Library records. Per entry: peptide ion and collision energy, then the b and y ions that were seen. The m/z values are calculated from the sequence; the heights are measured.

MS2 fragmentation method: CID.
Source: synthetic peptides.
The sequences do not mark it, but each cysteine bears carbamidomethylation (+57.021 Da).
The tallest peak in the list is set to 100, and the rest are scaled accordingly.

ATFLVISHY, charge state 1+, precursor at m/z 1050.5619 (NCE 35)
319.140,"12" (y2)
320.160,"3" (b3)
406.172,"32" (y3)
433.245,"10" (b4)
519.256,"27" (y4)
532.313,"19" (b5)
618.325,"12" (y5)
645.397,"13" (b6)
731.409,"7" (y6)
732.429,"10" (b7)
869.488,"100" (b8)
878.477,"9" (y7)
979.525,"2" (y8)

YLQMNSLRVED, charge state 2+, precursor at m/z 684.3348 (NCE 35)
263.087,"8" (y2)
277.155,"8" (b2)
362.156,"8" (y3)
405.213,"12" (b3)
503.761,"14" (b8^2)
518.257,"27" (y4)
536.254,"9" (b4)
546.261,"18" (y9^2)
553.295,"68" (b9^2)
602.803,"21" (y10^2)
617.816,"100" (b10^2)
631.341,"12" (y5)
650.297,"11" (b5)
718.373,"12" (y6)
737.329,"3" (b6)
832.416,"23" (y7)
850.413,"11" (b7)
963.456,"21" (y8)
1006.514,"20" (b8)
1091.515,"15" (y9)
1105.582,"26" (b9)

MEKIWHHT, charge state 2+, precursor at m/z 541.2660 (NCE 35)
257.124,"26" (y2)
261.090,"15" (b2)
389.185,"15" (b3)
394.183,"19" (y3)
411.224,"47" (y6^2)
475.746,"11" (y7^2)
481.737,"100" (b7^2)
502.269,"55" (b4)
580.263,"43" (y4)
688.349,"15" (b5)
693.347,"36" (y5)
821.442,"23" (y6)
825.408,"32" (b6)
950.484,"4" (y7)

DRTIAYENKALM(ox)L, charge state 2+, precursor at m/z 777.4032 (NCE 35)
279.137,"8" (y2)
373.183,"4" (b3)
392.221,"6" (y3)
463.258,"2" (y4)
486.267,"8" (b4)
546.278,"4" (b9^2)
557.304,"18" (b5)
581.796,"16" (b10^2)
591.353,"4" (y5)
638.338,"24" (b11^2)
641.839,"2" (y11^2)
705.396,"12" (y6)
711.856,"18" (b12^2)
720.367,"100" (b6)
834.439,"6" (y7)
849.410,"27" (b7)
963.453,"12" (b8)
997.502,"4" (y8)
1068.539,"4" (y9)
1091.548,"27" (b9)
1162.585,"20" (b10)
1275.669,"18" (b11)

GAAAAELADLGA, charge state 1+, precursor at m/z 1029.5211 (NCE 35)
471.220,"2" (b6)
559.309,"1" (y6)
584.304,"8" (b7)
655.341,"10" (b8)
688.351,"2" (y7)
759.388,"1" (y8)
770.368,"31" (b9)
883.452,"100" (b10)
940.473,"45" (b11)

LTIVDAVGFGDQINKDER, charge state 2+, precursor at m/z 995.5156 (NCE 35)
304.162,"16" (y2)
328.223,"1" (b3)
419.188,"4" (y3)
427.292,"1" (b4)
537.762,"2" (y9^2)
542.318,"3" (b5)
547.283,"4" (y4)
611.297,"2" (y10^2)
613.356,"5" (b6)
639.807,"4" (y11^2)
661.326,"14" (y5)
689.341,"4" (y12^2)
712.424,"6" (b7)
724.860,"38" (y13^2)
769.445,"4" (b8)
774.410,"7" (y6)
782.374,"15" (y14^2)
786.425,"2" (b15^2)
831.908,"16" (y15^2)
888.450,"17" (y16^2)
902.469,"43" (y7)
916.514,"4" (b9)
938.974,"5" (y17^2)
973.535,"18" (b10)
1017.496,"8" (y8)
1074.517,"41" (y9)
1088.562,"7" (b11)
1216.621,"2" (b12)
1221.586,"21" (y10)
1278.607,"100" (y11)
1329.705,"2" (b13)
1377.676,"22" (y12)
1443.748,"1" (b14)
1448.713,"14" (y13)
1563.740,"15" (y14)
1571.843,"1" (b15)
1662.808,"4" (y15)
1686.870,"40" (b16)
1815.912,"5" (b17)